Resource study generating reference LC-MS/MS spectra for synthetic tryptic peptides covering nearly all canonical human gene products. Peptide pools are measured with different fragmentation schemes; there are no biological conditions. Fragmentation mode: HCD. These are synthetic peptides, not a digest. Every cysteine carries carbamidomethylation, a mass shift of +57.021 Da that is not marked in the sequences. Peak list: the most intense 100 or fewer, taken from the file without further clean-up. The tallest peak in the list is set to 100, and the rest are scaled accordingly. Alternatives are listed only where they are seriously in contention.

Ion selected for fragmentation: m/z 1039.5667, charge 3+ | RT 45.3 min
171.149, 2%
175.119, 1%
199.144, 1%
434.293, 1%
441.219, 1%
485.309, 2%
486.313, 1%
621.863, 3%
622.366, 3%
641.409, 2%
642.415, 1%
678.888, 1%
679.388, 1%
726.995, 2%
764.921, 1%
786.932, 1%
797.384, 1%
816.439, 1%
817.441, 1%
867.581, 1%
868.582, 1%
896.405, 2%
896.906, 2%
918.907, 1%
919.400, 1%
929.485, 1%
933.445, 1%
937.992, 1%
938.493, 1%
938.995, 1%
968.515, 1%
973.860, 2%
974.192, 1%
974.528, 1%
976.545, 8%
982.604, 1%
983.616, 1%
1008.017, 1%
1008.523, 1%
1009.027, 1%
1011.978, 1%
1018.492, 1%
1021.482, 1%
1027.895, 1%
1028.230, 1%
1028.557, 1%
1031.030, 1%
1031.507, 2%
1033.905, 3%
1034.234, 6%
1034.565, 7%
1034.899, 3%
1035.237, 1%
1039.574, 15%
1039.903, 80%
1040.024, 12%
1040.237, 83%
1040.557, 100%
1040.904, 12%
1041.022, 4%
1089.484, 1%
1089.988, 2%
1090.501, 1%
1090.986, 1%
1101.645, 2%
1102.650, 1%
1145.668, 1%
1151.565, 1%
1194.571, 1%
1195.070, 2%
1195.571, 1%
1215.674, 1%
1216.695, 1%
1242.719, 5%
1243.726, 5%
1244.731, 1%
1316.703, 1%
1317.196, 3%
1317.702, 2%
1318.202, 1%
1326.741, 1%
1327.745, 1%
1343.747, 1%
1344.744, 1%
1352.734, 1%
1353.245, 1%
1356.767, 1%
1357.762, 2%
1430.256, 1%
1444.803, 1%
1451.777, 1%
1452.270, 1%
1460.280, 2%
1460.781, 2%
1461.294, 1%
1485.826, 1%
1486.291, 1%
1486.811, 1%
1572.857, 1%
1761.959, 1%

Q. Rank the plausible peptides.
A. VVSQSFIRALNQTTSQNPYDLIRPQIK [very strong, 99%]

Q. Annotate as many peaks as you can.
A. {"485.31": "y4", "641.41": "y5", "867.58": "y7", "434.29": "y7^2", "982.60": "y8", "1145.67": "y9", "1242.72": "y10", "621.86": "y10^2", "1356.77": "y11", "678.89": "y11^2", "199.14": "b2", "1101.65": "b10", "1215.67": "b11", "1343.75": "b12", "1444.80": "b13", "937.99": "b17^2", "1316.70": "b23^2", "764.92": "b14-NH3^2", "929.49": "b17-NH3^2", "171.15": "a2", "1033.91": "precursor-NH3^3", "1039.57": "precursor^3", "486.31": "y4 isotope", "622.37": "y10^2 isotope", "642.42": "y5 isotope", "679.39": "y11^2 isotope", "868.58": "y7 isotope", "938.49": "b17^2 isotope", "939.00": "b17^2 2nd isotope", "983.62": "y8 isotope", "1034.23": "precursor-NH3^3 isotope", "1034.57": "precursor-NH3^3 2nd isotope", "1034.90": "precursor-NH3^3 3rd isotope", "1102.65": "b10 isotope", "1243.73": "y10 isotope", "1244.73": "y10 2nd isotope", "1344.74": "b12 isotope", "1357.76": "y11 isotope"}